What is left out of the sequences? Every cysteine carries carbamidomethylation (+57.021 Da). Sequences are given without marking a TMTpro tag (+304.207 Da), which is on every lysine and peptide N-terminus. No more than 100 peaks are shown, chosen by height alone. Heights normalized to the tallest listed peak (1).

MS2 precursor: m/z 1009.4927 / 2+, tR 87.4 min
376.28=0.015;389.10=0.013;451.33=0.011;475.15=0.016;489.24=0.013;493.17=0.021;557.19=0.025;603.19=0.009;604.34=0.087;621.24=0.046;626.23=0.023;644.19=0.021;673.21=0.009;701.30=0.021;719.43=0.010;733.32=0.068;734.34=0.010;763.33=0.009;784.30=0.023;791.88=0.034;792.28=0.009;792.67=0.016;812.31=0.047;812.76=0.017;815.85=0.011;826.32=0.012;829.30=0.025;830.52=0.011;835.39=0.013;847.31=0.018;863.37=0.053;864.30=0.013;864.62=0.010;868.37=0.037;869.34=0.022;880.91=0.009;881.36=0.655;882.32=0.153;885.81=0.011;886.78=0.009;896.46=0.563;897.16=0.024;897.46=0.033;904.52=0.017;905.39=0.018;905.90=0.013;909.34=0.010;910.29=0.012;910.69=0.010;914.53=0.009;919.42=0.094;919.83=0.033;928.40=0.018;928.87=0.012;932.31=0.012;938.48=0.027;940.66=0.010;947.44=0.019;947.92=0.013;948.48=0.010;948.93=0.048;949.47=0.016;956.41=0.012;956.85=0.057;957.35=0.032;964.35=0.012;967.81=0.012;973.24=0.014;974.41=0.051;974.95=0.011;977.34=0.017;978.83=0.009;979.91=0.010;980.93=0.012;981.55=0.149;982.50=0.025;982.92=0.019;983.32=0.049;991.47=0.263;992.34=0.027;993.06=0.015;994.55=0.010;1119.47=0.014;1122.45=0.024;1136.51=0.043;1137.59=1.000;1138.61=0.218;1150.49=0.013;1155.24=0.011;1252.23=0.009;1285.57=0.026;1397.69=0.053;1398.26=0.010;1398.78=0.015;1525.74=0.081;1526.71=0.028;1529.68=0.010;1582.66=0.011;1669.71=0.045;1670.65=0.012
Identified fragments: 493.17 [y5], 621.24 [y6 +Q], 784.30 [y7 +Y], 881.36 [y8 +P], 1122.45 [y10 +IQ], 1285.57 [y11 +Y], 604.34 [b3 +ALD], 733.32 [b4 +E], 896.46 [b5 +Y], 1137.59 [b7 +IQ], 1397.69 [b9 +PY], 1525.74 [b10 +Q], 1669.71 [b12 +GS], 863.37 [y8-H2O], 868.37 [a5], 981.55 [a6], 991.47 [b6-H2O or y9-H2O], 734.34 [b4 M+1], 882.32 [y8 M+1], 1138.61 [b7 M+1], 1526.71 [b10 M+1], 1670.65 [b12 M+1]
Plausible peptides:
  ALDEYIQPYQGSWGS - secure, 99%
PTMs: only the fixed ones | Elemental formula: C86[13C]7H133N19[15N]2O29 | Error: -2.2 ppm | Share of listed intensity explained: 71% | Backbone bonds with an ion: 8 of 14 | Protein: Polyketide cyclase (KY5_6658, A0A291QJJ2) | Location: 77-91 | Organism: Streptomyces formicae

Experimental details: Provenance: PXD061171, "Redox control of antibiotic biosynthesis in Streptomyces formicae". The sample comes from Streptomyces formicae. Sample details: material: whole-cell biomass; medium: SFM agar; time: 5 days growth. Cleaved with trypsin. Acquisition details: instrument Orbitrap Eclipse, fragmentation CID. Low-resolution MS/MS; allow 0.5 m/z on fragment masses.